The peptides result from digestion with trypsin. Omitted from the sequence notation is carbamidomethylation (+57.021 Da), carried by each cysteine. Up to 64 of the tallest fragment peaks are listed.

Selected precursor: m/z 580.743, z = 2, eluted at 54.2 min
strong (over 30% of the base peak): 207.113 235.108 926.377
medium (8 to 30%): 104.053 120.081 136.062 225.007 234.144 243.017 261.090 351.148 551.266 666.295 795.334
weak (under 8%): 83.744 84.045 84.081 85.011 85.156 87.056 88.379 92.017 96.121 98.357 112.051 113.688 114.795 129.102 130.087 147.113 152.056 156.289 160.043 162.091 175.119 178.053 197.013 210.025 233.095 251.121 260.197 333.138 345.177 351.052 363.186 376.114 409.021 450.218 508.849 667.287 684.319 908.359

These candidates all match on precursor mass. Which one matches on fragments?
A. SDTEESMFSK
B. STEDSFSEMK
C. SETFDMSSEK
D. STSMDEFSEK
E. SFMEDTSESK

Candidate E, SFMEDTSESK.

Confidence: near certain, 99%
Ions assigned: 207.113 = a2+ | 926.377 = y8+ | 235.108 = b2+ | 795.334 = y7+ | 666.295 = y6+ | 120.081 = immonium F | 104.053 = immonium M | 234.144 = y2+ | 551.266 = y5+ | 261.090 = internal-ME | 450.218 = y4+ | 376.114 = internal-MED | 129.102 = y1-H2O+ | 233.095 = internal-ME-CO | 147.113 = y1+ | 908.359 = y8-H2O+ | 130.087 = y1-NH3+ | 345.177 = y3-H2O+ | 363.186 = y3+ | 84.081 = immonium K-NH3 | 84.045 = immonium E-H2O